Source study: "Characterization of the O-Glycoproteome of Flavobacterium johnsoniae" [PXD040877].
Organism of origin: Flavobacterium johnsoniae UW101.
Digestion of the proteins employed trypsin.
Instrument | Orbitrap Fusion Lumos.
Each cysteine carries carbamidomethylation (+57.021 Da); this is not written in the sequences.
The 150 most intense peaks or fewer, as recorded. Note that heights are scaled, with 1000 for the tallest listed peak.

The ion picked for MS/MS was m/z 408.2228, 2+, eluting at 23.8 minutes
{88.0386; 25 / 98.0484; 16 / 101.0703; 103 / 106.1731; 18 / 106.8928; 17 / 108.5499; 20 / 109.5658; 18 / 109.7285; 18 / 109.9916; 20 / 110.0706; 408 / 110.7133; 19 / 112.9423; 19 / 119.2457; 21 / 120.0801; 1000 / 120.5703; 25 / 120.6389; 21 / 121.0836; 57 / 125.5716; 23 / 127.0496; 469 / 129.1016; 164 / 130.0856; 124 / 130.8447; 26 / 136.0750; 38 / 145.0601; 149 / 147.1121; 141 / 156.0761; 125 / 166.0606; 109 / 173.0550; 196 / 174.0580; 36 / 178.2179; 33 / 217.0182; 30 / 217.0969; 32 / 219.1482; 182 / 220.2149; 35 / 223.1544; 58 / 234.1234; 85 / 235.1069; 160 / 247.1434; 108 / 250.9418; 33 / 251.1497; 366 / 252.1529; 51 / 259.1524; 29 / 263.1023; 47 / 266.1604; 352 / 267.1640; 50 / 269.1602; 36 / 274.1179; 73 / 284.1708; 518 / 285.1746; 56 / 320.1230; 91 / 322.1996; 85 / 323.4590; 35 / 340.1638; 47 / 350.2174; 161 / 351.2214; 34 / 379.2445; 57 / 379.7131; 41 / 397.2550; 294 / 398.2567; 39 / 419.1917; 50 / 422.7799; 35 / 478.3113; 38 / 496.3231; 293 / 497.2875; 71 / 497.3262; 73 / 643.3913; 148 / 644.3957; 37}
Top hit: GDFVIHK
Est. probability: 99%
PTMs: none | Molecular formula: C38H58N10O10 | Matched intensity: 78% | Cleavages seen: 6 of 6 | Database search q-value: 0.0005 | Precursor neutral mass: 814.431 Da
Fragment ions: 88.04 immonium D, 110.07 immonium H, 120.08 immonium F, 121.08 immonium F isotope, 129.10 y1-H2O, 130.09 y1-NH3, 145.06 a2, 147.11 y1, 173.06 b2, 174.06 b2 isotope, 219.15 FV-CO internal, 223.15 IH-CO internal, 235.11 DF-CO internal, 247.14 FV internal, 251.15 IH internal, 252.15 IH internal isotope, 263.10 DF internal, 266.16 y2-H2O, 267.16 y2-H2O isotope, 284.17 y2, 285.17 y2 isotope, 320.12 b3, 322.20 y5++, 350.22 VIH internal, 351.22 VIH internal isotope, 379.24 y3-H2O, 379.71 y6++, 397.26 y3, 398.26 y3 isotope, 419.19 b4, 478.31 y4-H2O, 496.32 y4, 497.29 FVIH internal, 497.33 y4 isotope, 643.39 y5, 644.40 y5 isotope